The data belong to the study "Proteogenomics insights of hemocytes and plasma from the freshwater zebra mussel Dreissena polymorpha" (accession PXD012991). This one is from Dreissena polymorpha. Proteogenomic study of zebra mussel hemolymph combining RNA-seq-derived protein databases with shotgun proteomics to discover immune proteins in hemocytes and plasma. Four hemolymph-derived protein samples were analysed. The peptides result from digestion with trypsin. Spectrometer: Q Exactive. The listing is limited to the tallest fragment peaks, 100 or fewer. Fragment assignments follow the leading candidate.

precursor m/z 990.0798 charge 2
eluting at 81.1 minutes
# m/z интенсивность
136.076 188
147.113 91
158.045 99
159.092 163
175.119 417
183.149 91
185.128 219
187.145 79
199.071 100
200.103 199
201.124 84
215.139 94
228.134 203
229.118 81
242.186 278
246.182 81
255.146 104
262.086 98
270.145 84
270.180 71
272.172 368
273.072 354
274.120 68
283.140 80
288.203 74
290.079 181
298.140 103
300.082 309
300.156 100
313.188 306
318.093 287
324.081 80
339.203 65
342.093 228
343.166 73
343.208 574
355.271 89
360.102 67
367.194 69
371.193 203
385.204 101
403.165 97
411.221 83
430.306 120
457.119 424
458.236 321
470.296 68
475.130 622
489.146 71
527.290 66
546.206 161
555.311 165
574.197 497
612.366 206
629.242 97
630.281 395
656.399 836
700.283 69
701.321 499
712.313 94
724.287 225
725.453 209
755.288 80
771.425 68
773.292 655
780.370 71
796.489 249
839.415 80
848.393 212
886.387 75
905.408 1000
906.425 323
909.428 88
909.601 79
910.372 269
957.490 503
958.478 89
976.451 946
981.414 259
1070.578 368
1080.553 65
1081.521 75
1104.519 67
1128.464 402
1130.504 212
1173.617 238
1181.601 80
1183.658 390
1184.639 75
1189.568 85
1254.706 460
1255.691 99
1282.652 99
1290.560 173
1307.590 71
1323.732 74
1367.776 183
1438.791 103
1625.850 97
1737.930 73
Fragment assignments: 147.113 y1, 246.182 y2, 430.306 y4, 656.399 y6, 771.425 y7, 957.490 y9, 1070.578 y10, 1183.658 y11, 1254.706 y12, 1367.776 y13, 1438.791 y14, 1737.930 y17, 242.186 b2, 355.271 b3, 470.296 b4, 612.366 b6, 725.453 b7, 796.489 b8, 1323.732 b13, 298.140 internal PEA, 300.156 internal IDA, 371.193 internal IDAA, 411.221 internal PEAL
Matches:
1. LKIDAALAILGEDPEALVK (very high, 99%)
Modified residues: none
Molecular formula: C90H155N21O28
Monoisotopic mass: 1978.1350 Da
Precursor mass error: +5.1 ppm
Matched intensity: 24%
Bonds covered: 14 of 18
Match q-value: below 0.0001
Protein match: Cytochrome c oxidase subunit 2 (COX2, A0A1P8NLX1)
Location: 350-368
Protein's organism: Dreissena polymorpha
Stretches of unproven order: L1-K2, G11-E12, P14-E15, A16-L17
Another precursor seems to contribute: C[Carbamidomethyl]DDSDVAALVVDNGSGMC[Carbamidomethyl]KAGFAGDDAPR, charge 3, m/z 990.77; its peaks: 175.119 y1, 272.172 y2, 343.208 y3, 458.236 y4, 630.281 y6, 701.321 y7, 848.393 y8, 905.408 y9, 976.451 y10